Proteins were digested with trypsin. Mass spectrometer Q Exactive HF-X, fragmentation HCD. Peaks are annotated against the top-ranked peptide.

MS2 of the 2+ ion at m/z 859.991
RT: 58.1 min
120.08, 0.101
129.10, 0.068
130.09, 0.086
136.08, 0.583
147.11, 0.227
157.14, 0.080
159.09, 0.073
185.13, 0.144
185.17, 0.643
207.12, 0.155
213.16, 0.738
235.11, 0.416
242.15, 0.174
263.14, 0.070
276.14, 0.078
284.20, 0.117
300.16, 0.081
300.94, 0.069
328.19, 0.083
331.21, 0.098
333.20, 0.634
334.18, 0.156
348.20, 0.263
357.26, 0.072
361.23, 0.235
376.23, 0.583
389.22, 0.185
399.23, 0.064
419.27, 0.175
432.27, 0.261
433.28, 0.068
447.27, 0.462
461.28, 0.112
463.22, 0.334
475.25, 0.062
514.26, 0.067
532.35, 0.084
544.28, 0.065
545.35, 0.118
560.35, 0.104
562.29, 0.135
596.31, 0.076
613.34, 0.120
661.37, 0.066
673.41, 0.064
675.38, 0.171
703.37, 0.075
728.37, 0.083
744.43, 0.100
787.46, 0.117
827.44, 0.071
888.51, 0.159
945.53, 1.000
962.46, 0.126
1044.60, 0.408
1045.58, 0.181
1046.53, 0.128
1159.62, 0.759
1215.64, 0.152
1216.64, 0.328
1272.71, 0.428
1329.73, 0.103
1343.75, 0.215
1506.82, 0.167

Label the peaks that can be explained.
147.11 y1 +K
333.20 y2 +W
432.27 y3 +V
545.35 y4 +L
673.41 y5 +Q
787.46 y6 +N
888.51 y7 +T
945.53 y8 +G
1044.60 y9 +V
1159.62 y10 +D
1272.71 y11 +L
1343.75 y12 +A
1506.82 y13 +Y
213.16 b2 +LV
376.23 b3 +Y
447.27 b4 +A
560.35 b5 +L
675.38 b6 +D
129.10 y1-H2O
130.09 y1-NH3
185.17 a2
419.27 a4
532.35 a5
157.14 int AL-CO
185.13 int AL
207.12 int YA-CO
235.11 int YA
242.15 int QL
263.14 int VY
300.16 int ALD
328.19 int LDV
334.18 int VYA
348.20 int YAL
399.23 int ALDV
463.22 int YALD
136.08 imm Y
159.09 imm W

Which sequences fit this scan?
LVYALDVGTNQLVWK 0.99

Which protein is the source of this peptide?
TlyA family RNA methyltransferase (KII88_06930, A0AB35G0K6, Leuconostoc gelidum), residues 109 to 123; it is shared, with other genes numbering 1.